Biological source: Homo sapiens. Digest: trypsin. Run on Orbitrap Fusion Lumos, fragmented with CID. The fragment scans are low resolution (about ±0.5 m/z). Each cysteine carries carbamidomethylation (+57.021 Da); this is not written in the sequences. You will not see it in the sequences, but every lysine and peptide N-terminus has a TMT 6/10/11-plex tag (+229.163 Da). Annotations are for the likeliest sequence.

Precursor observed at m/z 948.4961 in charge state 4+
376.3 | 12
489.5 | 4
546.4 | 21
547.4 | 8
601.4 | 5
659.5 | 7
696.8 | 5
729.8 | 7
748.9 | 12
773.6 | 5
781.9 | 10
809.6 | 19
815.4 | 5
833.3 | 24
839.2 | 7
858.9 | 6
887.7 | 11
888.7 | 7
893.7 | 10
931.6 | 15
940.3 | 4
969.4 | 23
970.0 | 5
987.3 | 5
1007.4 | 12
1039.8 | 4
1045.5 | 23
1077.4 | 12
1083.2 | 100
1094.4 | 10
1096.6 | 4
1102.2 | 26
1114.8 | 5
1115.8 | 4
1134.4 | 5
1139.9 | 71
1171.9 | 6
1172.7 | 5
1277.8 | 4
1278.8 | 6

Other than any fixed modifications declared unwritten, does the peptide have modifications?
No reportable modification.

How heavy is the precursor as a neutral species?
3789.955 Da; that is (m/z − 1.00728) times 4.

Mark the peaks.
mz,ion
546.4,y3
376.3,y1
887.7,y6
781.9,b21³⁺
547.4,y3 M+1
888.7,y6 M+1
659.5,y4
773.6,y5
1277.8,y9
489.5,y2

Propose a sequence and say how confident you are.
YGYNAGEATHHAVDSAVNVGVTAYNINNIGIK
Chance of being right: 99%

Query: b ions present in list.
b21.

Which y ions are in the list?
y1, y2, y3, y4, y5, y6 and y9.

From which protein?
Spartin (SPART, Q8N0X7), residues 579 to 610.